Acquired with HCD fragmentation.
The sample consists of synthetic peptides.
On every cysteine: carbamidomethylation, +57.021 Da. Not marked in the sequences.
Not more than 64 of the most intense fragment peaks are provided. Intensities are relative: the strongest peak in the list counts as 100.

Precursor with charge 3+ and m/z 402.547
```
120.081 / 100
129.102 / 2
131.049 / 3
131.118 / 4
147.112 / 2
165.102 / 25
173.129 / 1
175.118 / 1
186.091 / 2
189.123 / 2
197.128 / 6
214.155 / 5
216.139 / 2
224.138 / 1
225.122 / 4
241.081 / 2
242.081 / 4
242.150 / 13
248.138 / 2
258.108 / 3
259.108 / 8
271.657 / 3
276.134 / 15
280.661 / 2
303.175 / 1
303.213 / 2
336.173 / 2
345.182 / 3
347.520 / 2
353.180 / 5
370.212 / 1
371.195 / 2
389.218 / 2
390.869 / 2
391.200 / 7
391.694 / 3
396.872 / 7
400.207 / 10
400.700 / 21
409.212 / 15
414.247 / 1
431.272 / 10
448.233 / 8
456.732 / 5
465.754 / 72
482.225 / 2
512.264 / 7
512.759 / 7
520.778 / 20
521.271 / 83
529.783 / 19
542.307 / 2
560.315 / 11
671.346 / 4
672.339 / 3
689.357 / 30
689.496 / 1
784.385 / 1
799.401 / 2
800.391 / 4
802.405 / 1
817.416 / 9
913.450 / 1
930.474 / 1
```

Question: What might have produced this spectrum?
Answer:
- FQLQEEQRK 0.99

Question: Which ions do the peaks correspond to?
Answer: 120.081 is immonium F, 521.271 is y(8)-17(2+), 465.754 is y(7)(2+), 689.357 is y(5), 400.700 is y(6)-17(2+), 520.778 is y(8)-18(2+), 529.783 is y(8)(2+), 276.134 is b(2), 409.212 is y(6)(2+), 242.150 is internal QL, 560.315 is y(4), 400.207 is y(6)-18(2+), 431.272 is y(3), 817.416 is y(6), 259.108 is b(2)-17, 396.872 is p-17(3+), 353.180 is internal LQE-18, 214.155 is internal QL-28, 671.346 is y(5)-18, 800.391 is y(6)-17, 271.657 is y(4)-18(2+), 345.182 is y(5)(2+), 258.108 is internal QE, 303.213 is y(2), 336.173 is y(5)-18(2+), 129.102 is y(1)-18, 216.139 is y(3)(2+), 147.112 is y(1), 280.661 is y(4)(2+), 542.307 is y(4)-18, 371.195 is internal LQE, 389.218 is b(3), 248.138 is a(2), 799.401 is y(6)-18, 414.247 is y(3)-17

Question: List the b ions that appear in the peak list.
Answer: b2 and b3.